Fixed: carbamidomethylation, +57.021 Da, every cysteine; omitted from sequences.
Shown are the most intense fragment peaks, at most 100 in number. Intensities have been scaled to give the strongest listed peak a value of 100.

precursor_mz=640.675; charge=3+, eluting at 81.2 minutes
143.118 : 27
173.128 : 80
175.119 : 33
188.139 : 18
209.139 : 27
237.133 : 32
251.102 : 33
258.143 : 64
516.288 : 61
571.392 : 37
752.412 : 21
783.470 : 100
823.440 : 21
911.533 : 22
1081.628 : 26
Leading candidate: DYVHVADIALAHVAAAQR
P(correct): 0.60
Annotated peaks:
y1 175.119
a2 251.102
y5 516.288
y7 752.412
y8 823.440
Another precursor seems to contribute: SIGIQPDALVLR (2+), giving b3 258.143, y5 571.392, y7 783.470, y8 911.533

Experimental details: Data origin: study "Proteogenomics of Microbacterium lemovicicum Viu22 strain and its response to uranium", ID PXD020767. Sample organism: Microbacterium sp. LEw-1055. Experimental condition: strain: Viu22. Proteins were cut into peptides with trypsin. MS instrument: Q Exactive HF.